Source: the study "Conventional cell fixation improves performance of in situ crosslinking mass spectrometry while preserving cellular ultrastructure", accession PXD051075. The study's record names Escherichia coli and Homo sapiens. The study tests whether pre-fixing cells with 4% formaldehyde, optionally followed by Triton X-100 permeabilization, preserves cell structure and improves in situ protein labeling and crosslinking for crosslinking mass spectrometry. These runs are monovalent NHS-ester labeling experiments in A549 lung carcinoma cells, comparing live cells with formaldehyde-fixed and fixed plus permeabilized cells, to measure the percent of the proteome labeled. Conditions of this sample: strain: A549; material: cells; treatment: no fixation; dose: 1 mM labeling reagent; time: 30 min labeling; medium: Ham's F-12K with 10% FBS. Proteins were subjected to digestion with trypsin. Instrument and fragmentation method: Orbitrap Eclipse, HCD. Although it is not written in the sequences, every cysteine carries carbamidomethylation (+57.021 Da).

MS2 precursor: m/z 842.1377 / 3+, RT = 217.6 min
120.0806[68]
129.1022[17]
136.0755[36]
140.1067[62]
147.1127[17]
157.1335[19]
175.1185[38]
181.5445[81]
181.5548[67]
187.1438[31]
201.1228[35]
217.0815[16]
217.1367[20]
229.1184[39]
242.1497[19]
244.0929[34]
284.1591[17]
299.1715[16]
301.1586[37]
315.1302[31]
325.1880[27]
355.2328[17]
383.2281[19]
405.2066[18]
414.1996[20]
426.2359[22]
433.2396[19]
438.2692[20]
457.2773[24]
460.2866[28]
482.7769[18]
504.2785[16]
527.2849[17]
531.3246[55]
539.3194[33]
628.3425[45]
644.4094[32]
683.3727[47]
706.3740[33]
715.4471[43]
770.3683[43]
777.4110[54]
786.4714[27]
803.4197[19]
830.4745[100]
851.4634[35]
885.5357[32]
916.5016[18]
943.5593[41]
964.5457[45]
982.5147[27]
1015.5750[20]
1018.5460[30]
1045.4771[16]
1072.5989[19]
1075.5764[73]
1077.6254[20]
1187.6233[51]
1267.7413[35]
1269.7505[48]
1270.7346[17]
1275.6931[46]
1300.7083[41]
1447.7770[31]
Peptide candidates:
- LAK[Propionyl]ENAPAIIFIDEIDAIATK[Propionyl]R (0.45)
Labelled peaks:
175.1185	y1
460.2866	y3
531.3246	y4
644.4094	y5
715.4471	y6
830.4745	y7
943.5593	y8
1072.5989	y9
1187.6233	y10
1300.7083	y11
1447.7770	y12
683.3727	b6
851.4634	b8
426.2359	b8^2+
964.5457	b9
482.7769	b9^2+
1077.6254	b10
539.3194	b10^2+
157.1335	a2
315.1302	internal ENA
120.0806	Imm-F